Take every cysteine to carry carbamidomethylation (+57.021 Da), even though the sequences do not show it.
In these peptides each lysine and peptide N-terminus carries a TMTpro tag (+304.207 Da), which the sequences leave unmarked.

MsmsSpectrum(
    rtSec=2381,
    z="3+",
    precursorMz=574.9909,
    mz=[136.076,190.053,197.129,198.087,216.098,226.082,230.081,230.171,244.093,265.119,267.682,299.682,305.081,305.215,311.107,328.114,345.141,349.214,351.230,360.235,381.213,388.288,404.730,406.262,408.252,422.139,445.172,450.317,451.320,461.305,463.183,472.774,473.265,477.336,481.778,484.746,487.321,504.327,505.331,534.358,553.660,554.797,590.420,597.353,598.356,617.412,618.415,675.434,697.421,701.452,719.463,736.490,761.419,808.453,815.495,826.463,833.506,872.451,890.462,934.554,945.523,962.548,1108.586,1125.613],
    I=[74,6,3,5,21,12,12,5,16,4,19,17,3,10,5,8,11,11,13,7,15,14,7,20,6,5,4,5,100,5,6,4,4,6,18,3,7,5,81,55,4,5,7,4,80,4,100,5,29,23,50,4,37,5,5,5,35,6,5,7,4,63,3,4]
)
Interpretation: TVITNEYM[Oxidation]K
Confidence: almost certain, 99%
Other possibilities: none
Modified residues: oxidation on M8 | Formula: C64[13C]14H129N13[15N]4O23S | Mass error: -0.6 ppm | Explained intensity: 85% | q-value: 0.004 | Protein match: Phosphatidylinositol transfer protein alpha isoform (Pitpna, P53810) | Protein's organism: Mus musculus | Measured neutral mass: 1721.951 Da | Order not fixed by the main ion series: none
What each peak is:
136.08 → imm(Y)
198.09 → internal TN-H2O
216.10 → internal TN
226.08 → internal NE-H2O
244.09 → internal NE
267.68 → y2-CH4SO^2
299.68 → y2^2
305.22 → tag ion
311.11 → internal YM[Oxidation]
345.14 → internal TNE
349.21 → y3-CH4SO^2
381.21 → y3^2
406.26 → b1
451.32 → y1
477.34 → a2
487.32 → b2-H2O
505.33 → b2
534.36 → y2-CH4SO
553.66 → precursor-CH4SO^3
590.42 → a3
598.36 → y2
618.42 → b3
697.42 → y3-CH4SO
701.45 → b4-H2O
719.46 → b4
761.42 → y3
815.50 → b5-H2O
826.46 → y4-CH4SO
833.51 → b5
872.45 → y4-H2O
890.46 → y4
934.55 → a6
945.52 → b6-NH3
962.55 → b6
1108.59 → b7-NH3
1125.61 → b7

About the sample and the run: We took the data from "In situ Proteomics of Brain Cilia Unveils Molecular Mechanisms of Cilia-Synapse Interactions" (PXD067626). Sample source (organism): Mus musculus. Experimental condition: extract: streptavidin-enriched biotinylated proteins; fraction: fraction 6. Proteins were digested with trypsin. How were the ions fragmented? By HCD.